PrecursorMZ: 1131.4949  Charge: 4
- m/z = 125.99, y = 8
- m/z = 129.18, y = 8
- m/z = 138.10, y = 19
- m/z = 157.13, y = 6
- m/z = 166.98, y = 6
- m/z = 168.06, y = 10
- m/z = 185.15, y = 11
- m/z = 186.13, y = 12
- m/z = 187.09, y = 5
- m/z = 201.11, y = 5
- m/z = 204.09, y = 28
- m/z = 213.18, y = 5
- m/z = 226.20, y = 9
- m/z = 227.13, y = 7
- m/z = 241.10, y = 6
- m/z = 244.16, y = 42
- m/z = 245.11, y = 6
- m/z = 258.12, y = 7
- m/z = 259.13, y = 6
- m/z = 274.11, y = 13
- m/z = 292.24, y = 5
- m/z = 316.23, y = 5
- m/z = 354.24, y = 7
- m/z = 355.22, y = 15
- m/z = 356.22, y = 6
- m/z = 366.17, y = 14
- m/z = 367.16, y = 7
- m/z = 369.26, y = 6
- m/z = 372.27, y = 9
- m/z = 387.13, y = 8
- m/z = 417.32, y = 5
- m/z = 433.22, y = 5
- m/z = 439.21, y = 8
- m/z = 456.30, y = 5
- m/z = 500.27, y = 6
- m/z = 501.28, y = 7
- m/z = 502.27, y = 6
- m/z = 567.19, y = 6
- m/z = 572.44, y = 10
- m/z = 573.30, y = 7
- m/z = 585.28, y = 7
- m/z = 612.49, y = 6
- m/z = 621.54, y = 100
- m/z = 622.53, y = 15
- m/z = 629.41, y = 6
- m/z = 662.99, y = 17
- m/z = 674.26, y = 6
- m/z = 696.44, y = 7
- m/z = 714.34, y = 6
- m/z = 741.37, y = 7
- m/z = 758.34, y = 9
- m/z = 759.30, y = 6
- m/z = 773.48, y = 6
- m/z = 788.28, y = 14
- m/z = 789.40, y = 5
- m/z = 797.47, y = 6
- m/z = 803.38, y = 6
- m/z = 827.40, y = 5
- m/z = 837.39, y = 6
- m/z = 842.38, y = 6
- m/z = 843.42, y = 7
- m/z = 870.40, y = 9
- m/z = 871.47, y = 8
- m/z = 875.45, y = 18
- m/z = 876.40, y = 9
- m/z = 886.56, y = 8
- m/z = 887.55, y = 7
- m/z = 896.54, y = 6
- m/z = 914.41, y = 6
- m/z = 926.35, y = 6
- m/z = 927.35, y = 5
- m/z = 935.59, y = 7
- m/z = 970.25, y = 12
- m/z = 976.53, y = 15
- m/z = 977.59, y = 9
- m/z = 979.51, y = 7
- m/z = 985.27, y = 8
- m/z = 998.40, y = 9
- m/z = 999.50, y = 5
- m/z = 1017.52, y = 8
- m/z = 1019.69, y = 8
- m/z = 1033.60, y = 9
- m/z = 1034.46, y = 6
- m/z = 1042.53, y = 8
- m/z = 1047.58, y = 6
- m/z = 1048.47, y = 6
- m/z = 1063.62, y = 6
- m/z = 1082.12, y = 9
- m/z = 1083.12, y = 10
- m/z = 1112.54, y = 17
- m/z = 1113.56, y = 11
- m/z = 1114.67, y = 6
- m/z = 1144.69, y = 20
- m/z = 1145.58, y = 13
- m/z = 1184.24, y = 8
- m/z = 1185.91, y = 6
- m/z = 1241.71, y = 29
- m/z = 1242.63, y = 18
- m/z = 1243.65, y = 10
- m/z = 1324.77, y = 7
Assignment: LAEGEEEKPEPDIS(+79.97)SEESVSTVEEQENETPPATSSEAEQPK (less likely) / LAEGEEEKPEPDISS(+79.97)EESVSTVEEQENETPPATSSEAEQPK (less likely) / LAEGEEEKPEPDISSEES(+79.97)VSTVEEQENETPPATSSEAEQPK (less likely) / LAEGEEEKPEPDISSEESVS(+79.97)TVEEQENETPPATSSEAEQPK (less likely)
These differ only in where the modification sits.
From protein: Heterochromatin protein 1-binding protein 3 (HP1BP3, Q5SSJ5)
Residues: 57-97
Protein's organism: Homo sapiens
Observed mass: 4521.950 Da
Fragment ions for the leading candidate: 244.16 is y2; 372.27 is y3; 501.28 is y4; 572.44 is y5; 788.28 is y7; 875.45 is y8; 976.53 is y9; 1047.58 is y10; 1144.69 is y11; 1241.71 is y12; 621.54 is y12(2+); 185.15 is b2; 500.27 is b5; 629.41 is b6; 758.34 is b7; 886.56 is b8; 1112.54 is b10; 662.99 is b12(2+); 129.18 is y1-H2O; 226.20 is y2-H2O; 355.22 is y3-NH3; 797.47 is b15-H3PO4(2+); 926.35 is b17-H3PO4(2+); 970.25 is b18-H3PO4(2+); 1019.69 is b19-H3PO4(2+); 157.13 is a2; 789.40 is y7 M+1; 876.40 is y8 M+1; 977.59 is y9 M+1; 1145.58 is y11 M+1; 1242.63 is y12 M+1

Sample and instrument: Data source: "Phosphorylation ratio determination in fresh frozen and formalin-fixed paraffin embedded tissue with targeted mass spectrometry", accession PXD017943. Taxon: Homo sapiens. Measured on Orbitrap Fusion Lumos. Fragments were measured at unit resolution, so match them within 0.5 m/z.